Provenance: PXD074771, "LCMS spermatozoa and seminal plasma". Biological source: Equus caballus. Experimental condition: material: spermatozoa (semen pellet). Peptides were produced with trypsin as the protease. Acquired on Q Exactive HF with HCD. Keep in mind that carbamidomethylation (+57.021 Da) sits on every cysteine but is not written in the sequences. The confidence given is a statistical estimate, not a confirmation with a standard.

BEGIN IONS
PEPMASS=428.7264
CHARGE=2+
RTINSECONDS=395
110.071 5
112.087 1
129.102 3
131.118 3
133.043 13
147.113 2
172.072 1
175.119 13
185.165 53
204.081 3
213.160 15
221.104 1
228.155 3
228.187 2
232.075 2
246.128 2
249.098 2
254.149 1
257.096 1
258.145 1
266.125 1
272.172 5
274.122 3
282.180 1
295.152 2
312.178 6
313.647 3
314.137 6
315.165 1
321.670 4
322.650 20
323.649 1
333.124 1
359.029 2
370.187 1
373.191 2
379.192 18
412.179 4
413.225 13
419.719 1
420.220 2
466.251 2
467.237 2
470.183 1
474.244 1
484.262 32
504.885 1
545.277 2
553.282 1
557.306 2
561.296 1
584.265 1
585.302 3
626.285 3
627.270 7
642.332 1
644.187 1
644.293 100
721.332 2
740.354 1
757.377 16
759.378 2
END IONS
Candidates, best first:
- IVCTAHR - 60%
- IVTCAHR - 15%
These differ by one swap of neighbours.
Fragment assignments (top candidate): 175.119: y1 +R, 312.178: y2 +H, 484.262: y4 +TA, 644.293: y5 +C, 322.650: y5^2, 213.160: b2 +IV, 373.191: b3 +C, 474.244: b4 +T, 545.277: b5 +A, 295.152: y2-NH3, 466.251: y4-H2O, 467.237: y4-NH3, 626.285: y5-H2O, 627.270: y5-NH3, 313.647: y5-H2O^2, 314.137: y5-NH3^2, 185.165: a2, 419.719: parent-H2O^2, 333.124: CTA internal, 470.183: CTAH internal, 110.071: Imm-H, 112.087: Imm-R-NH3, 133.043: Imm-C(cam)